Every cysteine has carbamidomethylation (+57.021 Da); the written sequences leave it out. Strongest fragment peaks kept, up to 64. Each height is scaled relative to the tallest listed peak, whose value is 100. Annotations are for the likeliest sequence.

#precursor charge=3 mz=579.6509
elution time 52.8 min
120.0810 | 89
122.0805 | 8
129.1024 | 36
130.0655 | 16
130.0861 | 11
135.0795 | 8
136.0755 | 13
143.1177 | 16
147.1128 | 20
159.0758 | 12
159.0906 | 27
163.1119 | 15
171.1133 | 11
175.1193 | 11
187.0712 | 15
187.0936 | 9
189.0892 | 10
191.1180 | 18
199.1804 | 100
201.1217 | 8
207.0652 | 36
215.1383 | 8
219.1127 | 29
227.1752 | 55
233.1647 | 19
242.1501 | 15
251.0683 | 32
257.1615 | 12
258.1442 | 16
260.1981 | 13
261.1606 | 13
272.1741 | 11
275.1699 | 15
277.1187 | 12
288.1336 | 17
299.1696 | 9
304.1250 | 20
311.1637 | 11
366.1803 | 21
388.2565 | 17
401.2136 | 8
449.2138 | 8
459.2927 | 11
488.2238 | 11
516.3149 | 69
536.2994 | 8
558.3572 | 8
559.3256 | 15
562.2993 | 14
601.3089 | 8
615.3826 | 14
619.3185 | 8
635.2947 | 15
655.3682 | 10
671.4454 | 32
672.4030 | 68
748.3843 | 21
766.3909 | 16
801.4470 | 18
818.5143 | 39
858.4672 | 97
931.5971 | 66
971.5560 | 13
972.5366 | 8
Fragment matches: y1 +K = 147.11, y2 +Q = 275.17, y3 +L = 388.26, y4 +A = 459.29, y5 +G = 516.31, y6 +V = 615.38, y7 +G = 672.40, y8 +E = 801.45, y9 +G = 858.47, y10 +I = 971.56, b2 +FA = 219.11, b3 +F = 366.18, b6 +ITW = 766.39, y1-18 = 129.10, y1-17 = 130.09, y2-18 = 257.16, y2-17 = 258.14, b5-18 = 562.30, b6-18 = 748.38, a2 = 191.12, IG-28 internal = 143.12, GE-28 internal = 159.08, IG internal = 171.11, GE internal = 187.07, IT internal = 215.14, FI-28 internal = 233.16, LQ internal = 242.15, FI internal = 261.16, TW internal = 288.13, F immonium = 120.08, W immonium = 159.09
Likeliest peptide: FAFITWIGEGVGALQK (very high)
PTMs: none | Molecular formula: C84H125N19O21 | Calculated monoisotopic mass: 1735.9297 Da | Mass error: +0.6 ppm | Explained intensity: 55% | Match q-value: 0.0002 | Observed mass: 1735.931 Da

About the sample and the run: The specimen is from Pocillopora acuta. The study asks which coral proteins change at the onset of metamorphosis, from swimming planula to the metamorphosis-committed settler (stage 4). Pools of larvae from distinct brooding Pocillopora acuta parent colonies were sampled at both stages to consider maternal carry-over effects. Recorded for this sample: material: whole larvae (pool of 10); time: stage 4 settler. Digested with trypsin. Acquired on Q Exactive HF with HCD.